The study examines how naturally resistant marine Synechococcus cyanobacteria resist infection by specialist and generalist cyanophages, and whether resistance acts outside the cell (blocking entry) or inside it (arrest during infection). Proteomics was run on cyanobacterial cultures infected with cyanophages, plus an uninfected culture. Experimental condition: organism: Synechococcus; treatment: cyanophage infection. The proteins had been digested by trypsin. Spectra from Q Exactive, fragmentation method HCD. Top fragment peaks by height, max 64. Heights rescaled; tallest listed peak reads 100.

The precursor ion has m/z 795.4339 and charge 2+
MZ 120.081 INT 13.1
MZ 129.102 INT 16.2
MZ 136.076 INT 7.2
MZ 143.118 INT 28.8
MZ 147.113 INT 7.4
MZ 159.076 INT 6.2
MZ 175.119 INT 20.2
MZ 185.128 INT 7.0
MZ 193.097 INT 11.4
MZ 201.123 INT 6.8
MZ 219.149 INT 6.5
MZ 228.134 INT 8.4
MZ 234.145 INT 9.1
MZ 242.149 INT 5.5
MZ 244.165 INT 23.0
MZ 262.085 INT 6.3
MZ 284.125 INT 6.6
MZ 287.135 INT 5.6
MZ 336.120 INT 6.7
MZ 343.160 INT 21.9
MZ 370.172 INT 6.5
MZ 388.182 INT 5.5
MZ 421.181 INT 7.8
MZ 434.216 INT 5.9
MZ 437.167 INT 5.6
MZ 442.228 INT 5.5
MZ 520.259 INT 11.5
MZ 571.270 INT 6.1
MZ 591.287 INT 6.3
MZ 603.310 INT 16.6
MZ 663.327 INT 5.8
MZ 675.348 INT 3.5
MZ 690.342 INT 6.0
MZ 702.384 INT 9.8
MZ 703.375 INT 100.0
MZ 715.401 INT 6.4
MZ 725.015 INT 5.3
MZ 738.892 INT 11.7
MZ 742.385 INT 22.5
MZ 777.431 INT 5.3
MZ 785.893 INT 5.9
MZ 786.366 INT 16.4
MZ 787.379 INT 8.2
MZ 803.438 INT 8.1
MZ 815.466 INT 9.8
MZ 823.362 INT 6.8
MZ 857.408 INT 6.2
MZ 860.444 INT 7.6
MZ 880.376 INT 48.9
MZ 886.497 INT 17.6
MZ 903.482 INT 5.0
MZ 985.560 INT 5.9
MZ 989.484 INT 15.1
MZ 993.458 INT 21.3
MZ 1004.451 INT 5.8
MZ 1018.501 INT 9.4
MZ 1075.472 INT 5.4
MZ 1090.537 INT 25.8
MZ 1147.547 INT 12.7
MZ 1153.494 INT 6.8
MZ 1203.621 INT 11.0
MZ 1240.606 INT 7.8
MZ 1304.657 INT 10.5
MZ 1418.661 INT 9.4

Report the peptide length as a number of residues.
Residue count: 17.

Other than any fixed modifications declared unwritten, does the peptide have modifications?
No modification to report.

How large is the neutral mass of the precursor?
A neutral mass of 1588.853 Da follows from (m/z − 1.00728) × 2.

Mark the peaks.
ion	m/z
y1 +K	147.113
y7	603.310
y8 +V	702.384
y9 +L	815.466
y10 +A	886.497
y11 +V	985.560
y15++	703.375
y16++ +A	738.892
b2 +IA	185.128
y1-H2O	129.102
internal-PGE	284.125
internal-PTGS	343.160
internal-PGEH	421.181
internal-PGEHVA	591.287

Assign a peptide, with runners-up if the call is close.
IAPGEHVALVGPTGSGK - high, 99%
Further peaks fit a co-eluting peptide: SAQTLTEDQQAALSK (2+, m/z 795.90): b2 159.076, y2 234.145, b3 287.135, b4 388.182, y8 860.444, y9 989.484, y10 1090.537, y11 1203.621